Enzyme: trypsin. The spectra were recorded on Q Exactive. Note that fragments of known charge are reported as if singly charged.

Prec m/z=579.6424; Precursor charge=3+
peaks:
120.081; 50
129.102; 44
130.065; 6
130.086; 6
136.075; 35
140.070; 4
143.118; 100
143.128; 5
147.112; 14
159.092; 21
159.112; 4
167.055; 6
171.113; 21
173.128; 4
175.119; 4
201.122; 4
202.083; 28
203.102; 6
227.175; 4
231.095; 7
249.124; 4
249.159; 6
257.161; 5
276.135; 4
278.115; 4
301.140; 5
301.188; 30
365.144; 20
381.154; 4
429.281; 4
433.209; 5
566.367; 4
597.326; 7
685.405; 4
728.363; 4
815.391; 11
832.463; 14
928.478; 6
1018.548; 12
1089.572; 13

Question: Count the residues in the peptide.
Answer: A total of 15 residues.

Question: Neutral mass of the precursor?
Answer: 1735.905 Da, where the mass equals 3 times (m/z − 1.00728).

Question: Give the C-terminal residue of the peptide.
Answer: K, lysine.

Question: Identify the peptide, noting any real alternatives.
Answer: GISNYLAWFQQKPGK
Probability: 0.99

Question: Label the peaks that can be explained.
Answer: 147.112 -> y1; 301.188 -> y3; 429.281 -> y4; 685.405 -> y6; 832.463 -> y7; 1018.548 -> y8; 1089.572 -> y9; 171.113 -> b2; 129.102 -> y1-H2O; 130.086 -> y1-NH3; 143.118 -> a2; 173.128 -> int IS-CO; 201.122 -> int IS; 202.083 -> int SN; 257.161 -> int QK; 276.135 -> int FQ; 278.115 -> int NY; 365.144 -> int SNY; 120.081 -> imm. F; 136.075 -> imm. Y; 159.092 -> imm. W

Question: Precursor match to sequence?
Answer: The m/z should be 579.6421 in theory, so the error is +0.4 ppm.

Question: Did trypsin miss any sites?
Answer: Missed cleavages: none.